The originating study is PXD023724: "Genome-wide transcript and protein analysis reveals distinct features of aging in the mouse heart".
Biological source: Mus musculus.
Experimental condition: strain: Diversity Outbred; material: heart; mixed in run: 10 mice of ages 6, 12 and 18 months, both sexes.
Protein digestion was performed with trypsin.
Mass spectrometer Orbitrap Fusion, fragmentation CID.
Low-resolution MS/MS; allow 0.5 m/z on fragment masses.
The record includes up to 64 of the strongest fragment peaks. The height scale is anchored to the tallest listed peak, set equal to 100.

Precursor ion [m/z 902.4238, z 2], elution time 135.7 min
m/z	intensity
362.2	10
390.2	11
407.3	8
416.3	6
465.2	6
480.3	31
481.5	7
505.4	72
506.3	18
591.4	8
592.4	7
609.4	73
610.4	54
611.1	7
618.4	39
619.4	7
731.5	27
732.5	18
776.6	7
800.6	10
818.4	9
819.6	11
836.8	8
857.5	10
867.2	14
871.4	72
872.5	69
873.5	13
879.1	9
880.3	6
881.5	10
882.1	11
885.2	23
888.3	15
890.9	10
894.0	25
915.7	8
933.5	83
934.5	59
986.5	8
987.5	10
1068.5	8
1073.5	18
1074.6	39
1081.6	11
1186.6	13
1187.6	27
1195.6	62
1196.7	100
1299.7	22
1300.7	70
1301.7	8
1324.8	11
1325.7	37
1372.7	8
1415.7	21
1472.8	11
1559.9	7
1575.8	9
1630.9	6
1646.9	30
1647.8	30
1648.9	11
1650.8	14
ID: [+229.1629]-C[+57.0215]DLLSDFDEFSAR
Probability: 99%
Molecular formula: C75[13C]4H119N18[15N]O27S
Monoisotopic mass: 1802.8348 Da
Explained intensity: 45%
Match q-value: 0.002
Organism: Mus musculus
Precursor neutral mass: 1802.833 Da
Identified fragments:
b6: 933.5
y5: 609.4
b2: 505.4
y7: 871.4
b8: 1195.6
b6 13C: 934.5
b3: 618.4
y4: 480.3
b4: 731.5
y11: 1299.7
b2 13C: 506.3
y9: 1073.5
y10: 1186.6
b1: 390.2
b9: 1324.8
a1: 362.2
b5-H2O: 800.6
b6-H2O: 915.7
y8: 986.5
y5-H2O: 591.4
y4 13C: 481.5
b3 13C: 619.4